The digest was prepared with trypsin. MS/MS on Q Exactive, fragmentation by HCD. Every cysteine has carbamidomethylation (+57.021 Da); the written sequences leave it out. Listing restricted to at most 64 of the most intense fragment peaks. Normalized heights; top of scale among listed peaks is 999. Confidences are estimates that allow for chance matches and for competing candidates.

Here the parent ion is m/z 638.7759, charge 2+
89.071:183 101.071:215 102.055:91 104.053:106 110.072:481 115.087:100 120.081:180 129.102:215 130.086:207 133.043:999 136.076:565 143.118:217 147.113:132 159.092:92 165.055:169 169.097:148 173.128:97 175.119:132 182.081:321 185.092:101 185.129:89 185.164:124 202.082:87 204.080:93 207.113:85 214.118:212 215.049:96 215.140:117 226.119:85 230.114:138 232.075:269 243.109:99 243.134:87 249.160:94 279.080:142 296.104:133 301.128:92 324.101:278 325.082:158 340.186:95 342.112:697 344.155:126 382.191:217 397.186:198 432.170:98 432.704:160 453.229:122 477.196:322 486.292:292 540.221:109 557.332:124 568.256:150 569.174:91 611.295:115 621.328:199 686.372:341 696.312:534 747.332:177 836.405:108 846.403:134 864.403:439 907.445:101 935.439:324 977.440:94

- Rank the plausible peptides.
  MLHADAGPAACY
Probability correct: 99%

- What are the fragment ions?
  104.053 is Imm-M | 110.072 is Imm-H | 133.043 is Imm-C(cam) | 136.076 is Imm-Y | 182.081 is y1 | 226.119 is int AGP | 324.101 is y2-H2O | 342.112 is y2 | 382.191 is b3 | 397.186 is b8 2+ | 432.704 is b9 2+ | 453.229 is b4 | 568.256 is b5 | 696.312 is b7 | 836.405 is a9 | 864.403 is b9 | 907.445 is a10 | 935.439 is b10

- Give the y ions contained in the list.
  y1 and y2.